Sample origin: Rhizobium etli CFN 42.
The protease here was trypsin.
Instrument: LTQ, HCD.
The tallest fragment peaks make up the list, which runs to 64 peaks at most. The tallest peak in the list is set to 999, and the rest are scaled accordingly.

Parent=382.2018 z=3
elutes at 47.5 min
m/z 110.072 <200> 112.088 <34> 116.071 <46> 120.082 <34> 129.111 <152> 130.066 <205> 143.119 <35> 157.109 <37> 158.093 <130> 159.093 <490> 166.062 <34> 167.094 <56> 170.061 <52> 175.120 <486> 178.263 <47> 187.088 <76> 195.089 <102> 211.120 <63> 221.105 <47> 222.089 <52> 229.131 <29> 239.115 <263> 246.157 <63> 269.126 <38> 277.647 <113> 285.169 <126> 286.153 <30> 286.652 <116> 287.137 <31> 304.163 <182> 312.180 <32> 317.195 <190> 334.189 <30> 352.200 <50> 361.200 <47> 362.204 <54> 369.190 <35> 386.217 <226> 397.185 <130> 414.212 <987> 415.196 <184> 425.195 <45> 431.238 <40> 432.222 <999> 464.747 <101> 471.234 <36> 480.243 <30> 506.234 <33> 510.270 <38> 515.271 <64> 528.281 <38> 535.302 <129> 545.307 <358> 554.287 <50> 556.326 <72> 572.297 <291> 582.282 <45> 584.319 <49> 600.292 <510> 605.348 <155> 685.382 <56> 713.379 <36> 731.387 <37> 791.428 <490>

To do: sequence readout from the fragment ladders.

A precursor at m/z 382.2018 with charge 3+ means a neutral mass of 1143.584 Da.

In the y series, reading runs from the C-terminus and begins at water plus a proton (19.018):
y1 175.120: +156.102 = R
y2 304.163: +129.043 = E
y3 432.222: +128.059 = Q
y4 545.307: +113.085 = L/I
y5 731.387: +186.080 = W
Subtract the last y ion from the whole peptide (MH+): 413.20 = a gap, left open

b ladder, starting at 1.007 for a proton, read from the N-terminus:
b? 285.169: +284.162 = a gap (could be Q + R, in either order)
b? 414.212: +129.043 = E
b? 600.292: +186.080 = W
b? 713.379: +113.087 = L/I
How far from the last b ion to MH+ minus water? 413.20 = a gap, left open

Combined: <284.162>EWLQER. These steps give only the mass of each gap. Read L as L or I.

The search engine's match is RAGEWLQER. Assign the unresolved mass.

284.162 Da is RAG, whose residues add up to 284.160.
Calculated mass 1143.579 Da; observed 1143.584 Da.

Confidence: secure, 99%
Assignments: 112.088 [imm(R-NH3)], 157.109 [y1-H2O+], 158.093 [y1-NH3+], 159.093 [imm(W)], 175.120 [y1+], 211.120 [b2-NH3+], 285.169 [b3+], 286.153 [y2-H2O+], 287.137 [y2-NH3+], 304.163 [y2+], 386.217 [a4+], 397.185 [b4-NH3+], 414.212 [b4+], 415.196 [y3-NH3+], 432.222 [y3+], 528.281 [y4-NH3+], 545.307 [y4+], 572.297 [a5+], 582.282 [b5-H2O+], 600.292 [b5+], 685.382 [a6+], 713.379 [b6+], 731.387 [y5+]